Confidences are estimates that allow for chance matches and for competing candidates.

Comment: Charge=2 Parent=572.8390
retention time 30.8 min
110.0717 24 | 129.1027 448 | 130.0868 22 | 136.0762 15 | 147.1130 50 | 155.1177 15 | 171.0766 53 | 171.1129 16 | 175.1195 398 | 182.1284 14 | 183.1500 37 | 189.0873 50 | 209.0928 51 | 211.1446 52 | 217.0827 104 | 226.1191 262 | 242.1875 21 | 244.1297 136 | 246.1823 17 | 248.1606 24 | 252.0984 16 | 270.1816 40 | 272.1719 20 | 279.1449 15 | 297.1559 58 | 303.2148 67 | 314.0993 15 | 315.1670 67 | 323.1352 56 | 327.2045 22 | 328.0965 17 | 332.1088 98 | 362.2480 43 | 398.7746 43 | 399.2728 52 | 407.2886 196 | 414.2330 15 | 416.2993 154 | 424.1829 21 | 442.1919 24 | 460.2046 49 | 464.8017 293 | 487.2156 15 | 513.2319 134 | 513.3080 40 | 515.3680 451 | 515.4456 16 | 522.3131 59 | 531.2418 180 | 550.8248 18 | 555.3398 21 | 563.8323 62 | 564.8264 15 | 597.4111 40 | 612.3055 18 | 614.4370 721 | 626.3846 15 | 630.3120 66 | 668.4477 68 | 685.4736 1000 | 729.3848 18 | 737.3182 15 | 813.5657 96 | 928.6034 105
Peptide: TDDKAVVLKR
Posterior probability: 99%
Modifications: none
Mass error: +2.0 ppm
Cleavages seen: 9 of 9
Precursor neutral mass: 1143.663 Da
Peaks accounted for: 175.1195 = y1, 303.2148 = y2, 416.2993 = y3, 515.3680 = y4, 614.4370 = y5, 685.4736 = y6, 813.5657 = y7, 407.2886 = y7^2, 928.6034 = y8, 464.8017 = y8^2, 522.3131 = y9^2, 217.0827 = b2, 332.1088 = b3, 460.2046 = b4, 531.2418 = b5, 630.3120 = b6, 729.3848 = b7, 399.2728 = y3-NH3, 597.4111 = y5-NH3, 668.4477 = y6-NH3, 398.7746 = y7-NH3^2, 513.3080 = y9-H2O^2, 314.0993 = b3-H2O, 442.1919 = b4-H2O, 513.2319 = b5-H2O, 612.3055 = b6-H2O, 189.0873 = a2, 563.8323 = precursor-H2O^2, 171.1129 = int. AV, 242.1875 = int. LK, 244.1297 = int. DK, 270.1816 = int. AVV, 315.1670 = int. DKA, 414.2330 = int. DKAV

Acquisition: Derived from Homo sapiens. Fragmentation: HCD.